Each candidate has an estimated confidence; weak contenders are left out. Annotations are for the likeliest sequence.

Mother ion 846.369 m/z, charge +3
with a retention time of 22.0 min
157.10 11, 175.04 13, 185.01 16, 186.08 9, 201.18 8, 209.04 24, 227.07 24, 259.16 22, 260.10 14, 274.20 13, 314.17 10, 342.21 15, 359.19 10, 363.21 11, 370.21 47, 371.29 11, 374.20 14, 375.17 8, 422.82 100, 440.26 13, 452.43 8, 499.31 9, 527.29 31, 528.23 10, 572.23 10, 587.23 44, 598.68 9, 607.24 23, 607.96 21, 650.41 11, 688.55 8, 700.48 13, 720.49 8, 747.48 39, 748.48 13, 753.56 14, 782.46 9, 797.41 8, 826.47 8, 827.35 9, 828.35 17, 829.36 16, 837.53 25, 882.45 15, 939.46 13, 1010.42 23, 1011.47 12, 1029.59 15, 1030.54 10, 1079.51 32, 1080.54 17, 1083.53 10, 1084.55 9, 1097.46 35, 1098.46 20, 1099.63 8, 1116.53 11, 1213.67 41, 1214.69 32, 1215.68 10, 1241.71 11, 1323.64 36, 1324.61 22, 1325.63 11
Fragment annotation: no ion series assigned
Top candidate: no reliable match
Neutral mass: 2536.085 Da

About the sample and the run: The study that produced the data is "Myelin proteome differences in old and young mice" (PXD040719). The sample was obtained from Mus musculus. Recorded for this sample: strain: C57BL/6J; material: sciatic nerve myelin fraction (pooled nerves); extract: myelin isolated by sucrose gradient ultracentrifugation. Digestion of the proteins employed trypsin. Note that the data were acquired on Orbitrap Fusion Lumos with HCD fragmentation. The fragment scans are low resolution (about ±0.5 m/z).